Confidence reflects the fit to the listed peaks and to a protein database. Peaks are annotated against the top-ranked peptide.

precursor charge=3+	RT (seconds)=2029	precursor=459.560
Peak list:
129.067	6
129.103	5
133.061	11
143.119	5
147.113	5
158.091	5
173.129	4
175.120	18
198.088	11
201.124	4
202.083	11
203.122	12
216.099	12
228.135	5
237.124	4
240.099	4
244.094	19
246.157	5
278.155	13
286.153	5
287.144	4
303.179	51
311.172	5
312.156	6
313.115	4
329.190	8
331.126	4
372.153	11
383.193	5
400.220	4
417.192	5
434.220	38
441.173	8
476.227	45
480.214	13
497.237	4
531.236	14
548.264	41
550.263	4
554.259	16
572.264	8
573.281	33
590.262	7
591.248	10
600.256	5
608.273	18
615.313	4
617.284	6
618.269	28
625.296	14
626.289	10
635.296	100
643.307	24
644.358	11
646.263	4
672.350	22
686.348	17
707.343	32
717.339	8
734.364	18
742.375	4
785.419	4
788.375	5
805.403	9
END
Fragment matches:
ion	m/z
y_1 +R	175.120
y_2 +A	246.157
y_3 +G	303.179
y_4 +M	434.220
y_5 +N	548.264
y_6 +S	635.296
y_7 +V	734.364
y_8 +A	805.403
b_2 +N[+0.9840]Q	244.094
b_3 +Q	372.153
b_5 +SL	572.264
b_6 +A	643.307
b_7 +V	742.375
y_1-17	158.091
y_3-17	286.153
y_4-17	417.192
y_5-17	531.236
y_6-18	617.284
y_6-17	618.269
y_7-17	717.339
y_8-17	788.375
b_4-18	441.173
b_5-18	554.259
b_6-18	625.296
a_2	216.099
a_6	615.313
GA internal	129.067
SL-28 internal	173.129
SL internal	201.124
SN internal	202.083
QSLA internal	400.220
Candidate peptides:
  N[+0.9840]QQSLAVSNMGAR | 85%
  NQ[+0.9840]QSLAVSNMGAR | 15%
The doubt is over which residue is modified.
Formula: C54H93N19O21S
Matched intensity: 59%
Measured neutral mass: 1375.658 Da
Order not shown by the fragments: N1-Q2, S4-L5

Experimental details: Taxon: Homo sapiens. Digestion enzyme: trypsin. The spectra were recorded with HCD fragmentation.